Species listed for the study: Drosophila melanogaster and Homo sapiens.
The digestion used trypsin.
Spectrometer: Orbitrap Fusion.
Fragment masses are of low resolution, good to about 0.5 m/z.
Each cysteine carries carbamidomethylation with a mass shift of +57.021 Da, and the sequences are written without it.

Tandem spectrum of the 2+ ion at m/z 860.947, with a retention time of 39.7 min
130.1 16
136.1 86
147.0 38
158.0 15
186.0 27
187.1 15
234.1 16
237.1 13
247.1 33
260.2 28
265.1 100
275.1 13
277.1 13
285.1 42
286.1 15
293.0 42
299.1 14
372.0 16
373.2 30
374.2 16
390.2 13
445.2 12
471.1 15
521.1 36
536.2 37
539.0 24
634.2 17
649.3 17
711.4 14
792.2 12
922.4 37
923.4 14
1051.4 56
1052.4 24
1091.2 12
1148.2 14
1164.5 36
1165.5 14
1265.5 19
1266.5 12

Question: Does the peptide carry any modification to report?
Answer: No, none to report.

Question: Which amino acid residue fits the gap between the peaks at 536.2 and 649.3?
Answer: Gap: 113.1 | Match: leucine or isoleucine (L/I) | Residue mass: 113.1

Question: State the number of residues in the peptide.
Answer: Number of residues: 13.

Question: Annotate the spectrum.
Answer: imm Y = 136.1, y1 = 147.0, y2 = 260.2, a2 = 265.1, b2-H2O = 275.1, b2 = 293.0, y3 = 373.2, y4 = 536.2, b4-H2O = 539.0, y5 = 649.3, y7 = 922.4, y7 iso1 = 923.4, y8 = 1051.4, y8 iso1 = 1052.4, y9 = 1164.5, y9 iso1 = 1165.5, y10 = 1265.5, y10 iso1 = 1266.5

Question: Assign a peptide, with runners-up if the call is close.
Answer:
1. EYYTLECLLYLLK (prob. 0.99)

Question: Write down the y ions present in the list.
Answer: y1, y2, y3, y4, y5, y7, y8, y9 and y10.